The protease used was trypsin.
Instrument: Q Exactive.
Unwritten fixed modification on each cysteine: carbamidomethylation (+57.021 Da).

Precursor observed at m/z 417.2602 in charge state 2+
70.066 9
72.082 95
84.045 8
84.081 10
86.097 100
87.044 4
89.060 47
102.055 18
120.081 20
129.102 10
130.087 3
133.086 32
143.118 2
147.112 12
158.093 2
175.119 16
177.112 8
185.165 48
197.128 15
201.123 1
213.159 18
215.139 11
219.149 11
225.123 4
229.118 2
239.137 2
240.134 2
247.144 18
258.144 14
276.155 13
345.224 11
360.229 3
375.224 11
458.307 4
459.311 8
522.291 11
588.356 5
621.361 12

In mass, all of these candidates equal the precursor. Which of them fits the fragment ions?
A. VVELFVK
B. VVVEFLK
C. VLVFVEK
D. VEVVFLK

C fits best.

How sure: 99%
Matched peaks: immonium L/I (86.097); immonium V (72.082); a2+ (185.165); immonium F (120.081); immonium E (102.055); b2+ (213.159); int. VF (247.144); y2-H2O+ (258.144); y2+ (276.155); y5+ (621.361); y1+ (147.112); y4+ (522.291); int. VF-CO (219.149); y3+ (375.224); immonium K-NH3 (84.081); y1-H2O+ (129.102); immonium E-H2O (84.045); int. LVF (360.229); y1-NH3+ (130.087); int. VE (229.118); int. VE-CO (201.123)